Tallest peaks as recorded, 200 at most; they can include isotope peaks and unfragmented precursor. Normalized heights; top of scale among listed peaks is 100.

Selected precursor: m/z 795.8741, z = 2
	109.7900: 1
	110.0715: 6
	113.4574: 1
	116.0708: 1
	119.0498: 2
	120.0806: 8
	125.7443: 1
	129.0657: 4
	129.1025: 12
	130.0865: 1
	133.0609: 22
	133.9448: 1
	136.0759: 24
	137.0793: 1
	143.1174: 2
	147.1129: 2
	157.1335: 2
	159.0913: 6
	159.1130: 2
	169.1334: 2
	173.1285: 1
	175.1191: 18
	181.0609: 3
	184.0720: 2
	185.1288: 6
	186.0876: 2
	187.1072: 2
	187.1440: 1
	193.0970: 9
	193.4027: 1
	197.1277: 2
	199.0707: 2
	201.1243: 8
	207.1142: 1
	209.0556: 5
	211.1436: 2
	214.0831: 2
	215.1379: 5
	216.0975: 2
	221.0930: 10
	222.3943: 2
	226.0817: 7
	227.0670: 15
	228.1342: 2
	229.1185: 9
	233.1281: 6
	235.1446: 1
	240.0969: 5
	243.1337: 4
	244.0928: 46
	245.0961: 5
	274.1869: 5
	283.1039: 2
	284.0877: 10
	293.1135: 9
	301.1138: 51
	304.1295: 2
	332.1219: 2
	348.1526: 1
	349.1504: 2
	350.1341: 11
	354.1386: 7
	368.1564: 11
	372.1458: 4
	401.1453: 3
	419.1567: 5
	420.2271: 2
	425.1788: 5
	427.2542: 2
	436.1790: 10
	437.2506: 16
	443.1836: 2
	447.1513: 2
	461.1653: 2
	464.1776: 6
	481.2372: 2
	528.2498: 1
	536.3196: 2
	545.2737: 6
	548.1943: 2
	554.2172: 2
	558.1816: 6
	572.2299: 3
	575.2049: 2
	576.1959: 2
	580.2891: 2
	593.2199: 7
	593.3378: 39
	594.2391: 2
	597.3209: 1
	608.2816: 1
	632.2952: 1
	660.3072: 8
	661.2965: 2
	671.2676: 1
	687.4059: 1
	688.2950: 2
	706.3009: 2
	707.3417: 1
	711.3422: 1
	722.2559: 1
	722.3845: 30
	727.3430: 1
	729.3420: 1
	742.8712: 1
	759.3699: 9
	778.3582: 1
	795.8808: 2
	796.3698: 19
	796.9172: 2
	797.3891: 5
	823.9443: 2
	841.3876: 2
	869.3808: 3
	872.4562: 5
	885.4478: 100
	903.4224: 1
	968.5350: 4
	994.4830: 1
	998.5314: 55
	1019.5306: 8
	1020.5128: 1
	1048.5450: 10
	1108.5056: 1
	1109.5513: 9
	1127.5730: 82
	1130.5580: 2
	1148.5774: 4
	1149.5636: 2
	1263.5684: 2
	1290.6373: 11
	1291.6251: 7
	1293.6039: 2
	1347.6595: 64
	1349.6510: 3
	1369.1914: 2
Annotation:
- 175.12: y1+ +R
- 274.19: y2+ +V
- 437.25: y3+ +Y
- 536.32: y4+ +V
- 593.34: y5+ +G
- 722.38: y6+ +E
- 885.45: y7+ +Y
- 998.53: y8+ +I
- 1127.57: y9+ +E
- 1290.64: y10+ +Y
- 1347.66: y11+ +G
- 244.09: b2+ +DQ
- 301.11: b3+ +G
- 464.18: b4+ +Y
- 593.22: b5+ +E
- 706.30: b6+ +I
- 420.23: y3-NH3+
- 226.08: b2-H2O+
- 227.07: b2-NH3+
- 283.10: b3-H2O+
- 284.09: b3-NH3+
- 447.15: b4-NH3+
- 575.20: b5-H2O+
- 576.20: b5-NH3+
- 688.30: b6-H2O+
- 216.10: a2+
- 795.88: p++
- 186.09: int(QG)
- 193.10: int(GY-CO)
- 215.14: int(EI-CO)
- 221.09: int(GY)
- 243.13: int(EI)
- 293.11: int(YE)
- 332.12: int(GYE-H2O)
- 349.15: int(QGY)
- 350.13: int(GYE)
- 136.08: immonium Y
- 137.08: immonium Y 13C
- 245.10: b2+ 13C
Peptide matches:
1. DQGYEIYEGVYVR [confident, 99%]
Mods: none
Elemental formula: C72H103N17O24
Theoretical neutral mass: 1589.7362 Da
Precursor mass error: -1.6 ppm
Share of listed intensity explained: 66%
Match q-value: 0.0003
Taxon: Sordaria macrospora
Precursor neutral mass: 1589.734 Da

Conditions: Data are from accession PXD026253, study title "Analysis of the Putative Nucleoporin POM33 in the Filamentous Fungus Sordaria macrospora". The sample material stems from Sordaria macrospora. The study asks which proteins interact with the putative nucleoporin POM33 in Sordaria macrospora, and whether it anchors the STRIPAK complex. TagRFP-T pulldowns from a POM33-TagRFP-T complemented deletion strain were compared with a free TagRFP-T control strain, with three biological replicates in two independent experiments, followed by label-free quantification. The sample was digested using trypsin. Tandem mass spectra were obtained on Q Exactive HF. Where isotope peaks gave a fragment's charge, it was converted to its singly charged m/z.